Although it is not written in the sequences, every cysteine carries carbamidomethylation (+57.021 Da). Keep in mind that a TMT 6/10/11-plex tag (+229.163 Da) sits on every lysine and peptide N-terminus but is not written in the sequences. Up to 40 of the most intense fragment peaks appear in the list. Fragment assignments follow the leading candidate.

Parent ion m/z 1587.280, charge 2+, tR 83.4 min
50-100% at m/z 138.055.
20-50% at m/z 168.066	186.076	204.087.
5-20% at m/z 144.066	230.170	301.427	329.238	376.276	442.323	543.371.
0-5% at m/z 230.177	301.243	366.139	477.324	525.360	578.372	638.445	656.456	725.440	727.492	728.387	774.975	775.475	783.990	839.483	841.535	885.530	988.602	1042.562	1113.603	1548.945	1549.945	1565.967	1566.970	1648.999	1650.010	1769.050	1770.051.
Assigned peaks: 376.276 y_1 +K | 477.324 y_2 +T | 578.372 y_3 +T | 725.440 y_4 +F | 839.483 y_5 +N | 329.238 b_1 +V | 442.323 b_2 +L | 543.371 b_3 +T | 656.456 b_4 +L | 727.492 b_5 +A | 841.535 b_6 +N | 988.602 b_7 +F | 525.360 b_3-18 | 638.445 b_4-18 | 301.243 a_1 | 138.055 HexNAc fragment oxonium | 144.066 HexNAc fragment oxonium | 168.066 HexNAc-2H2O oxonium | 186.076 HexNAc-H2O oxonium | 204.087 HexNAc oxonium | 366.139 HexHexNAc oxonium | 1565.967 Y0 | 1769.050 Y1 | 230.170 whole tag | 1566.970 Y0 M+1 | 1770.051 Y1 M+1
Candidates, best first:
1. VLTLANFTTK plus an N-glycan near 1607 Da; its composition is open, taking the precursor as the M+1 isotope peak - 90%

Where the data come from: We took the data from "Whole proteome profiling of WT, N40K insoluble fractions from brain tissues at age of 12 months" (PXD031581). The biological material was derived from Mus musculus. Conditions of this sample: run type: fraction series; material: hippocampus; time: 12 months of age; extract: RIPA-insoluble fraction (8 M urea, 2% SDS); tmt mix: wild type and N40K transgenic; fraction: 34. Protein digestion was performed with trypsin. Mass spectrometer Q Exactive HF, fragmentation HCD.